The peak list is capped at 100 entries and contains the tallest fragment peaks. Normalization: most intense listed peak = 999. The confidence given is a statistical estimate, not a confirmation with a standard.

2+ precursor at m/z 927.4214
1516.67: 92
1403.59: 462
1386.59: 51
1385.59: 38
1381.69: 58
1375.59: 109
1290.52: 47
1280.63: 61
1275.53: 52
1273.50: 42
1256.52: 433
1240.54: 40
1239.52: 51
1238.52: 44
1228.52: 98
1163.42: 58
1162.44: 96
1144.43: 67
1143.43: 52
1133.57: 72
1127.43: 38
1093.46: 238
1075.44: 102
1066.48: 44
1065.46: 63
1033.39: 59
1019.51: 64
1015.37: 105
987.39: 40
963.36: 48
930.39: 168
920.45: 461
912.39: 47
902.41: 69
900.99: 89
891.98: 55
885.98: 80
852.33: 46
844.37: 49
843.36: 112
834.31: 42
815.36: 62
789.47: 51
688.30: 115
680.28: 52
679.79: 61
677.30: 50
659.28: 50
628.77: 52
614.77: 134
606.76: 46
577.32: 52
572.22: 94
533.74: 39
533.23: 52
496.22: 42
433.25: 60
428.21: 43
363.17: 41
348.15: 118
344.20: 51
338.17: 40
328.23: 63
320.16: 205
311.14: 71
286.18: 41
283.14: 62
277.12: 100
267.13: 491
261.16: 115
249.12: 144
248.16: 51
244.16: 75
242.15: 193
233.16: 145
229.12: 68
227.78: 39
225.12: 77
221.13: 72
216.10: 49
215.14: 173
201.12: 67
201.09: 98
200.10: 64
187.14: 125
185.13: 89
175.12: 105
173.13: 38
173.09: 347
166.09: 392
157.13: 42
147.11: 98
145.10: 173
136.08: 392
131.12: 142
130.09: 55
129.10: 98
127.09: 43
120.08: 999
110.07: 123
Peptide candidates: {"LQEGYDHSYYFIATF": "99%"}
Precursor error: -1.4 ppm | Bond coverage: 10 of 14 | Residues the ladder does not order: L1-Q2, E3-G4, Y5-H7
Fragment matches: 110.07 -> Imm-H; 120.08 -> Imm-F; 136.08 -> Imm-Y; 145.10 -> AT-CO internal; 157.13 -> IA-CO internal; 166.09 -> y(1); 173.09 -> AT internal; 185.13 -> IA internal; 225.12 -> b(2)-NH3; 233.16 -> FI-CO internal; 242.15 -> b(2); 249.12 -> y(2)-H2O; 261.16 -> FI internal; 267.13 -> y(2); 283.14 -> YF-CO internal; 286.18 -> IAT internal; 311.14 -> YF internal; 320.16 -> y(3)-H2O; 338.17 -> y(3); 428.21 -> b(4); 433.25 -> y(4)-H2O; 628.77 -> b(10)++; 843.36 -> b(7); 902.41 -> a(8); 912.39 -> b(8)-H2O; 930.39 -> b(8); 1065.46 -> a(9); 1075.44 -> b(9)-H2O; 1093.46 -> b(9); 1228.52 -> a(10); 1238.52 -> b(10)-H2O; 1239.52 -> b(10)-H2O isotope; 1256.52 -> b(10); 1375.59 -> a(11); 1385.59 -> b(11)-H2O; 1386.59 -> b(11)-H2O isotope; 1403.59 -> b(11); 1516.67 -> b(12)

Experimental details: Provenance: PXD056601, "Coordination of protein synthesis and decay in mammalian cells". Sample source (organism): Mus musculus. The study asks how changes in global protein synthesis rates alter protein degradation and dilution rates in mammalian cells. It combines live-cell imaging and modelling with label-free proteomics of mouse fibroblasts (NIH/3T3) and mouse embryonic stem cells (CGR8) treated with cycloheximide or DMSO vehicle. Digestion protease: trypsin. Which instrument and fragmentation? Orbitrap Exploris 480 and HCD.